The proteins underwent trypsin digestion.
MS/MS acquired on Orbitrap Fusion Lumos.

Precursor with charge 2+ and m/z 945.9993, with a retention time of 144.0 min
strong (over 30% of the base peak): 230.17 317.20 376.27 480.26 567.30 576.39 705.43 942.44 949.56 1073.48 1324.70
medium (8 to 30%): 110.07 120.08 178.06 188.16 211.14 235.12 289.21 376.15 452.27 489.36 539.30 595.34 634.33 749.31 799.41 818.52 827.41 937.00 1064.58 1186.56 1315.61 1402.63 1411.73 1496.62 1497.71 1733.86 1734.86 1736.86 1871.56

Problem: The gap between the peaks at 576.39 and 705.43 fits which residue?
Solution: The separation is 129.04, consistent with glutamate (E) at residue mass 129.04.

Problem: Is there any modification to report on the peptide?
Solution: Yes. Modification entry: a TMT 6/10/11-plex tag on the N-terminus and a TMT 6/10/11-plex tag on K12.

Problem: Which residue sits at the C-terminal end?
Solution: Lysine, K.

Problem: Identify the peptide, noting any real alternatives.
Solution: [TMT6plex]-SYSPYDMLESIK[TMT6plex]
Estimated confidence: 0.99
Alternatives: none close

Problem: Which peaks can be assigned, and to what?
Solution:
whole tag	230.17
b6	942.44
y1	376.27
b3	567.30
y6	949.56
y9	1324.70
b1	317.20
b2	480.26
y3	576.39
b7	1073.48
y4	705.43
y5	818.52
b9	1315.61
b8	1186.56
a2	452.27
a3	539.30
y10	1411.73
y2	489.36
parent-H2O^2	937.00
b10	1402.63
a1	289.21
b11-H2O	1497.71
internal PYD	376.15
b5	827.41
y7	1064.58
a5	799.41

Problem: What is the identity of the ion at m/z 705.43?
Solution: The signal at m/z 705.43 corresponds to y4, namely the last 4 residues (ESIK), charge 1+.

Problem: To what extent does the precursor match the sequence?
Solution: Computed m/z 945.9998, giving -0.5 ppm error.

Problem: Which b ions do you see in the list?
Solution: b1, b2, b3, b5, b6, b7, b8, b9 and b10.